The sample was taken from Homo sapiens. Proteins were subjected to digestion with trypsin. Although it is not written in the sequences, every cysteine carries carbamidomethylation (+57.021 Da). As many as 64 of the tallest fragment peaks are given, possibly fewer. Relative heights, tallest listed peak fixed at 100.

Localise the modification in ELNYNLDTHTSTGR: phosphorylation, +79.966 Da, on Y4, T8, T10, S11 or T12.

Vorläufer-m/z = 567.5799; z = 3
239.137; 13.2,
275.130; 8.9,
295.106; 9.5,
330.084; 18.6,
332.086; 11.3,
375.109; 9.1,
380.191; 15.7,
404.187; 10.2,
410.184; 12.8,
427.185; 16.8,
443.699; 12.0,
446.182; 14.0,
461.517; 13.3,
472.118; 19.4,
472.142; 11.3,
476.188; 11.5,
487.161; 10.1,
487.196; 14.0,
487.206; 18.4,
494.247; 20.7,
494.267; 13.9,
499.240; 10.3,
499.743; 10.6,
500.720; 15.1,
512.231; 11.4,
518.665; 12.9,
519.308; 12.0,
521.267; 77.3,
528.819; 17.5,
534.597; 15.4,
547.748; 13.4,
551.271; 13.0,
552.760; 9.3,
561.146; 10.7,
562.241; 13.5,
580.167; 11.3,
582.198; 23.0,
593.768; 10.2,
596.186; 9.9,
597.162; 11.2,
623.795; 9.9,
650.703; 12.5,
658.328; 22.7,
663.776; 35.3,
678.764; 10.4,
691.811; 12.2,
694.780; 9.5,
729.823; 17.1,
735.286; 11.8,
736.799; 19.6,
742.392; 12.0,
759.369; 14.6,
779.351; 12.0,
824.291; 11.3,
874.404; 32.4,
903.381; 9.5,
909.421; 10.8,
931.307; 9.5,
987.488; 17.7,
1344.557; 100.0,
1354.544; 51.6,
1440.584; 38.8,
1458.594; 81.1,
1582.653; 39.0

Supporting ion data: y9^2+ at 494.247, y8 at 874.404 and y9 at 987.488. Fit: Y4, not T8. Placement on Y4 fits y5 at 521.267, y6 at 658.328 and y8 at 874.404; placement on T10 does not. For y5 at 521.267, y6 at 658.328 and y8 at 874.404, Y4 gives a match and placement on S11 gives none. The modification is located at Y4, i.e. ELNY(+79.97)NLDTHTSTGR.

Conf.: 99%
Explained peaks: 521.267: y5, 658.328: y6, 759.369: y7, 380.191: y7^2+, 874.404: y8, 987.488: y9, 494.247: y9^2+, 551.271: y10^2+, 1344.557: y11, 1458.594: y12, 663.776: y11-H2O^2+, 1440.584: y12-H2O, 582.198: b4-H2O